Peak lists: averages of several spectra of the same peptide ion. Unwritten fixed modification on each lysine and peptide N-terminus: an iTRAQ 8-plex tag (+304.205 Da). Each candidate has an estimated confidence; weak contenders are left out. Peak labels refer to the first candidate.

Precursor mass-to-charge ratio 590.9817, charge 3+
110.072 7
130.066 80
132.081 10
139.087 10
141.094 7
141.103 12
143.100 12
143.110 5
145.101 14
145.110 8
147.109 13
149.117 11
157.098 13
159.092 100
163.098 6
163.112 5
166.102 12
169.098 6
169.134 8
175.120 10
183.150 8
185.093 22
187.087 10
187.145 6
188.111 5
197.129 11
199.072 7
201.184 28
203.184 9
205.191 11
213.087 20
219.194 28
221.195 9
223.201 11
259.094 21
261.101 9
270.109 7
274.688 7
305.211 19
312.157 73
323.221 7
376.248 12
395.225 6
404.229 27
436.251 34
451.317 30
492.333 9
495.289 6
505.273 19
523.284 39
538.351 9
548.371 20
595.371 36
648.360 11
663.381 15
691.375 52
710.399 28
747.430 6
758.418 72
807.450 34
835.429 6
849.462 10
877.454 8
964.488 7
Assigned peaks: 451.317 (y1 +K), 538.351 (y2 +S), 595.371 (y3 +G), 710.399 (y4 +D), 807.450 (y5 +P), 404.229 (y5^2+), 436.251 (b1 +M), 523.284 (b2 +S), 691.375 (b4 +PA), 877.454 (b5 +W), 964.488 (b6 +S), 395.225 (y5-18^2+), 505.273 (b2-18), 495.289 (a2), 663.381 (a4), 849.462 (a5), 270.109 (int(PDG)), 159.092 (immonium W), 305.211 (intact tag)
First choice: MSPAWSPDGSK (very strong, 99%)
Mods: only the fixed ones
Monoisotopic mass: 1769.9232 Da
Explained intensity: 42%
Cleavages seen: 9 of 10

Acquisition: The sample originates from Escherichia coli. How were the ions fragmented? By HCD.